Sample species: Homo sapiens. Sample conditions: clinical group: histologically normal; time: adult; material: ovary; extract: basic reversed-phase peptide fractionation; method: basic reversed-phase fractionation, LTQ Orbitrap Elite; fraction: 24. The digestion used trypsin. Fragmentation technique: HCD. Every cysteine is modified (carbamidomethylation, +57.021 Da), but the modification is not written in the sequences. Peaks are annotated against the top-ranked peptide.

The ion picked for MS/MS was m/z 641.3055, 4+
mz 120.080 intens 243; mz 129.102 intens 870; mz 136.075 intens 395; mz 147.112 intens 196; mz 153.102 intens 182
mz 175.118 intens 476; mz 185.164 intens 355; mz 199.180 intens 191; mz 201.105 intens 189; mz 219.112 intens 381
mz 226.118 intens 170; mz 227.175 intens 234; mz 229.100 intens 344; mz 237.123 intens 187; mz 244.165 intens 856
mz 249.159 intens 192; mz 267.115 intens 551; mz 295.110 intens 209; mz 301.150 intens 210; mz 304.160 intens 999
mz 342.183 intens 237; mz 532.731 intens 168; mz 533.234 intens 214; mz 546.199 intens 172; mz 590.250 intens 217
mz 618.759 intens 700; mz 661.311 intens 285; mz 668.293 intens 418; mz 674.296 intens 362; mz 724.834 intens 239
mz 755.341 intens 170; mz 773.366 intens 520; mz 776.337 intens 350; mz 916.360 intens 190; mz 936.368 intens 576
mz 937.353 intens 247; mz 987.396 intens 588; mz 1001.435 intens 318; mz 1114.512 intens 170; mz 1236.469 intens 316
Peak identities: y1 at 175.12 | y2 at 304.16 | y5 at 661.31 | y6 at 776.34 | y7 at 936.37 | y8 2+ at 532.73 | y9 2+ at 590.25 | y10 2+ at 618.76 | y11 2+ at 668.29 | y12 2+ at 724.83 | b6 at 674.30 | b7 at 773.37 | int(GN[Deamidated]K) at 301.15 | int(PMI) at 342.18 | y8 2+ 13C at 533.23
Best candidate: VKDTDDVPMILVGN[Deamidated]KCDLEDER
P(correct): 0.99
Mods: deamidation on N14
Calculated mass: 2561.1989 Da
Backbone bonds with an ion: 12 of 21
Order not shown by the fragments: V1-D6, P8-I10, L18-D20